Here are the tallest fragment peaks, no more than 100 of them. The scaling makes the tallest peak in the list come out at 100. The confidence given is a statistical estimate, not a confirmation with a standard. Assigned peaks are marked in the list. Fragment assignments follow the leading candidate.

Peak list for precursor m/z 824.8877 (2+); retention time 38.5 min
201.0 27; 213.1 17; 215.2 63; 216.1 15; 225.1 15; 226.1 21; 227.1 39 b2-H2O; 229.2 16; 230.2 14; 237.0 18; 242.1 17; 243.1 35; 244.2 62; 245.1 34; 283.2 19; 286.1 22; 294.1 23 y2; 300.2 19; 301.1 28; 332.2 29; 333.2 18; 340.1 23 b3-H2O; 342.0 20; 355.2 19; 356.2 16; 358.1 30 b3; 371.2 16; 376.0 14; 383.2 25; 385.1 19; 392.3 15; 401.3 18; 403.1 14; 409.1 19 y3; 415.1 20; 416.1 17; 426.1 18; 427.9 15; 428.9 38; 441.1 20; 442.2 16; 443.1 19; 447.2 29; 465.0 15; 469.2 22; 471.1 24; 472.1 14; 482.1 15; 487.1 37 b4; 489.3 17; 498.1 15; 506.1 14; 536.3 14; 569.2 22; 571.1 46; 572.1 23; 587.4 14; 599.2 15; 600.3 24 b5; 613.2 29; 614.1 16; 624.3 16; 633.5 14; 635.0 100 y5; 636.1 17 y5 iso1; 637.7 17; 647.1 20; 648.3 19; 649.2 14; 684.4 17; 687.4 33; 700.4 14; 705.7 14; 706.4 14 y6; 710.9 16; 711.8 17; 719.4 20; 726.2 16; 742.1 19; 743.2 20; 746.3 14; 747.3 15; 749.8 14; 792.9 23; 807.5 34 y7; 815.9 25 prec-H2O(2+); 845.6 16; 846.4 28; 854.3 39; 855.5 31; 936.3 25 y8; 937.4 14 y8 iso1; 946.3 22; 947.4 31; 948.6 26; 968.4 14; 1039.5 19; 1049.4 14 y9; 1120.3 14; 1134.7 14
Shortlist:
1. EDLELIETAPEDM(ox)K (prob. 99%)
Modifications: oxidation on M13 | Precursor mass error: +3.6 ppm | Explained intensity: 20% | Bonds covered: 9 of 13 | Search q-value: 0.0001 | Organism: Bacillus subtilis | Residues the ladder does not order: E1-L3, P10-E11, M13-K14

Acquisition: The sample was prepared from Bacillus subtilis subsp. subtilis NCIB 3610 = ATCC 6051 = DSM 10. Conditions of this sample: strain: NCIB 3610; material: pellicle biofilm cells; time: 28 h. The peptides come from proteins digested with trypsin. Fragment ions were generated by HCD. MS2 resolution: low (0.5 m/z tolerance).